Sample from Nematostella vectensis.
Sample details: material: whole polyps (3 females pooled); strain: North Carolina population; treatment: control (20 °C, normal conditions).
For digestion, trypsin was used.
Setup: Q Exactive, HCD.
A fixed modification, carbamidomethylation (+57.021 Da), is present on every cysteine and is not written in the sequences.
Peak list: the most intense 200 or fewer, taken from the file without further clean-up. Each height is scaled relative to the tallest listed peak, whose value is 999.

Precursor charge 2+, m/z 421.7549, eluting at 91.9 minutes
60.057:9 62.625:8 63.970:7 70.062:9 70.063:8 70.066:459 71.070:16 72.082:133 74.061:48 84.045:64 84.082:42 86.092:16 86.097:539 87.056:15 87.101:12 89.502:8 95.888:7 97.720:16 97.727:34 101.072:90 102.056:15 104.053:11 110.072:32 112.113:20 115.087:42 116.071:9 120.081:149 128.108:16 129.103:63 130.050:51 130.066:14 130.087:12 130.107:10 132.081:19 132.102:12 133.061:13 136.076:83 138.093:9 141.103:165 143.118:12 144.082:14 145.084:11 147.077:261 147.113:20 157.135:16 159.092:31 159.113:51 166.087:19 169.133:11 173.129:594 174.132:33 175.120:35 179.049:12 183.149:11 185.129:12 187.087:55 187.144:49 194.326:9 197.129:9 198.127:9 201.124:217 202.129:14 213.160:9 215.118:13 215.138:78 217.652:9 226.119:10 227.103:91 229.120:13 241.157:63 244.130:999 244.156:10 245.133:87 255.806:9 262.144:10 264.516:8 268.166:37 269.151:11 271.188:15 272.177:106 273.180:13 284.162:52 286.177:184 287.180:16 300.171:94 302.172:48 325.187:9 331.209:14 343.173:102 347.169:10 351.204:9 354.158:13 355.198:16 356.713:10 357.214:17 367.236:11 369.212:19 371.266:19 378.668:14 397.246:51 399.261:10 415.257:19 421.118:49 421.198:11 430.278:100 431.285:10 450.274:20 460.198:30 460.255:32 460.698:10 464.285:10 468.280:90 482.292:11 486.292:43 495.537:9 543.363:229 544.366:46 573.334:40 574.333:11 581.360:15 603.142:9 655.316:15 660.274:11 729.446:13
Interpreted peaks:
ion	m/z
y1 +Q	147.08
y2 +P	244.13
y3 +I	357.21
b2 +TV	201.12
b3 +T	302.17
b4 +I	415.26
b5 +A	486.29
y1-NH3	130.05
y2-H2O	226.12
y2-NH3	227.10
b3-H2O	284.16
b4-H2O	397.25
b5-H2O	468.28
a1	74.06
a2	173.13
int(IA-CO)	157.14
int(IA)	185.13
int(TI-CO)	187.14
int(TI-H2O)	197.13
int(TI)	215.14
int(TIA-H2O)	268.17
int(TIA)	286.18
int(TIAI)	399.26
immonium P	70.07
immonium V	72.08
immonium Q-NH3	84.05
immonium L/I	86.10
immonium Q	101.07
immonium P isotope	71.07
immonium L/I isotope	87.10
a2 isotope	174.13
b2 isotope	202.13
y2 isotope	245.13
int(TIA) isotope	287.18
Candidate peptides: {"TVTIAIPQ": "99%"}
Chemical formula: C38H67N9O12
Calculated mass: 841.4909 Da
Source protein: Aldehyde dehydrogenase domain-containing protein (NEMVEDRAFT_v1g179476, A7RLS5)
Protein positions: 513-520
Species: Nematostella vectensis
Residues whose order the peaks leave open: T1-V2